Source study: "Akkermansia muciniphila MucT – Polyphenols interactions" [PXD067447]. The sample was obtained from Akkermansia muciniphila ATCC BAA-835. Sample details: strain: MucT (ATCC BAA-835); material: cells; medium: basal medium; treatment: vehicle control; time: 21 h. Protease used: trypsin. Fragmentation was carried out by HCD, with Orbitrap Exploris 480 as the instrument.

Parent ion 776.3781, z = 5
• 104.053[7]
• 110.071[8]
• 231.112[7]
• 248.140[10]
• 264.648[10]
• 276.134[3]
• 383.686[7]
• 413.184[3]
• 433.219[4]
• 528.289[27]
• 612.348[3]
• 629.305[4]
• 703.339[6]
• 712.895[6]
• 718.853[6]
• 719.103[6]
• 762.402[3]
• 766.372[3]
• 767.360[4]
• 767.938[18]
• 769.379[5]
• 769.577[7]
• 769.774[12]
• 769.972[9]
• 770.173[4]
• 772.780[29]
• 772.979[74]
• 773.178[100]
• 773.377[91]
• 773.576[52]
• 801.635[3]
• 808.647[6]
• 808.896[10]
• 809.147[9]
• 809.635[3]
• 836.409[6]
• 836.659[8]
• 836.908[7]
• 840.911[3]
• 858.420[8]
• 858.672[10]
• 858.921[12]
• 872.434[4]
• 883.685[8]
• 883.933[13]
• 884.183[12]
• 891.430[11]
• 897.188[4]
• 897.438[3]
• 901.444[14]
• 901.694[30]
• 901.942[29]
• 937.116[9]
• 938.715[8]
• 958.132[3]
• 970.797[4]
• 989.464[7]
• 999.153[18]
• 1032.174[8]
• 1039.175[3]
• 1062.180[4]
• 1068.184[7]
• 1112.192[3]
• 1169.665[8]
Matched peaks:
528.289 → y5
264.648 → y5(2+)
989.464 → y9
840.911 → y15(2+)
891.430 → y16(2+)
872.434 → y23(3+)
937.116 → y25(3+)
999.153 → y27(3+)
1032.174 → y28(3+)
276.134 → b2
629.305 → b6-18
766.372 → b7-18
767.360 → b7-17
383.686 → b7-18(2+)
433.219 → b8-18(2+)
248.140 → a2
772.780 → p-18(5+)
772.979 → p-17(5+)
104.053 → Imm-M
110.071 → Imm-H
773.178 → p-17(5+)+i
773.377 → p-17(5+)+2i
773.576 → p-17(5+)+3i
Putative peptide: QFATAQHVSVHGYNGRETLTSRVYADWGSMPANAR (probable)
Molecular formula: C168H253N53O52S
Calculated mass: 3876.8503 Da
Share of listed intensity explained: 60%
Bond coverage: 9 of 34
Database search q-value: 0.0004
Protein match: Uncharacterized protein (Amuc_1656, B2UM31)
Precursor neutral mass: 3876.854 Da